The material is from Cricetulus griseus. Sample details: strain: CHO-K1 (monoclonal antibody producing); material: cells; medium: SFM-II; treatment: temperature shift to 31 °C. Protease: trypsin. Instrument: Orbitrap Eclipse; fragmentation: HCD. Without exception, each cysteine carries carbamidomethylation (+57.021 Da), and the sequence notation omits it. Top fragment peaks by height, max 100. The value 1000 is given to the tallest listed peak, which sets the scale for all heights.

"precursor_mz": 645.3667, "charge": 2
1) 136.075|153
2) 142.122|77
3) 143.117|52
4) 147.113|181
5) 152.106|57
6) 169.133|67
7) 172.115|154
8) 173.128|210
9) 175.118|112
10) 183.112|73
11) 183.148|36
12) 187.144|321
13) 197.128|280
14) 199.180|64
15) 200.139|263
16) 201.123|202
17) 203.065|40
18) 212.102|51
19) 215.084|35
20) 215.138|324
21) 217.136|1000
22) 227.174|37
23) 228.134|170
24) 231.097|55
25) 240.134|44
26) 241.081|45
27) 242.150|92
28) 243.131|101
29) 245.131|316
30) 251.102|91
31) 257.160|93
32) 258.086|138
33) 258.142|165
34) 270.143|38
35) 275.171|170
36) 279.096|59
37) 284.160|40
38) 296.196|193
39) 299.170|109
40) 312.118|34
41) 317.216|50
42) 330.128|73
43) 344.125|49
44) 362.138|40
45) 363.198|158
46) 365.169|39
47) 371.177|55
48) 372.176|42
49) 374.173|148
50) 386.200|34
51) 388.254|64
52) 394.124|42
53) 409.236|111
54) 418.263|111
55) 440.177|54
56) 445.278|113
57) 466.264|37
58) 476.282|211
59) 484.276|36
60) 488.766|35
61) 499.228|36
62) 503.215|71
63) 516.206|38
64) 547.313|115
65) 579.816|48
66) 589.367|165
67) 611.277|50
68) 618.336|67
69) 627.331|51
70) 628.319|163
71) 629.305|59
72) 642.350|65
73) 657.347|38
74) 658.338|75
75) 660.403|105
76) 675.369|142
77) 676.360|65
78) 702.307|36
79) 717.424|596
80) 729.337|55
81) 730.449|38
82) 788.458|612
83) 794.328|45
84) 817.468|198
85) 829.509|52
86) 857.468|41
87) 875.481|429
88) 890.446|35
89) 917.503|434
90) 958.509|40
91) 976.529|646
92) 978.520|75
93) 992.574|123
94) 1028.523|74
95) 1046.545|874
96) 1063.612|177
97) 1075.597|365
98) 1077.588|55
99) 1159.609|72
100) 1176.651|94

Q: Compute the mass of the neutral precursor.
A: Neutral mass: 1288.719 Da; formula: (m/z − 1.00728) × 2.

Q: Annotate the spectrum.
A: 147.113: y1 | 187.144: a2 | 197.128: b2-H2O | 215.138: b2 | 296.196: b3-H2O | 317.216: y3 | 418.263: y4 | 484.276: b5-H2O | 488.766: y9^2 | 547.313: y5 | 579.816: y11-H2O^2 | 657.347: y6-H2O | 658.338: y6-NH3 | 675.369: y6 | 788.458: y7 | 857.468: y8-H2O | 875.481: y8 | 958.509: y9-H2O | 976.529: y9 | 1075.597: y10 | 1159.609: y11-NH3 | 1176.651: y11

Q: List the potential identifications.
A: LTVTSLQETGLK, 99%

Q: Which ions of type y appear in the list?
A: y1, y3, y4, y5, y6, y7, y8, y9, y10 and y11.

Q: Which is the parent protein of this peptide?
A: Filamin C, gamma (Flnc, A0A8C2QDH2), residues 2414 to 2425; number of other genes with the same peptide: 2.